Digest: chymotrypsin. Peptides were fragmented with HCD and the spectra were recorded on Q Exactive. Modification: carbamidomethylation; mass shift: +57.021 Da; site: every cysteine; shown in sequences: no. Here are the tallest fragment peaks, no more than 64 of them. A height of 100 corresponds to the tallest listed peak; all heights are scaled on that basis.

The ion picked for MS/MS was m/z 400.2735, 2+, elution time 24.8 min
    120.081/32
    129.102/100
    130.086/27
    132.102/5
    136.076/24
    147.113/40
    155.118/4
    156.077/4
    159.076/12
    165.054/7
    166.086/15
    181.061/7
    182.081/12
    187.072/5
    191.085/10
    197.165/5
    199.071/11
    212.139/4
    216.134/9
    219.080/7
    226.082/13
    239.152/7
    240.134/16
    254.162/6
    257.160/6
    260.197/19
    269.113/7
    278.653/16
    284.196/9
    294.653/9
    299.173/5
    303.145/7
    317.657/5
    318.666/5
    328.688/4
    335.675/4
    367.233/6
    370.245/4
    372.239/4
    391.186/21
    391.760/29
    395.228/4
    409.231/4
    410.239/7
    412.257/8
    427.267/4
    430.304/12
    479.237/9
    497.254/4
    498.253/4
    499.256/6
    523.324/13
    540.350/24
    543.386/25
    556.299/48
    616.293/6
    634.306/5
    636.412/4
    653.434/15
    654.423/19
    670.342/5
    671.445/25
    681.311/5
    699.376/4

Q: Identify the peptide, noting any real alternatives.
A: {"KQIGIIK": 0.99}

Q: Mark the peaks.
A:
- y1-H2O, 129.102
- y1-NH3, 130.086
- y1, 147.113
- b2-H2O, 239.152
- b2-NH3, 240.134
- b2, 257.160
- y2, 260.197
- internal IGI, 284.196
- internal QIG, 299.173
- b3, 370.245
- prec-NH3++, 391.760
- b4-NH3, 410.239
- internal QIGI, 412.257
- b4, 427.267
- y4, 430.304
- b5-NH3, 523.324
- b5, 540.350
- y5, 543.386
- b6-NH3, 636.412
- b6, 653.434
- y6-NH3, 654.423
- y6, 671.445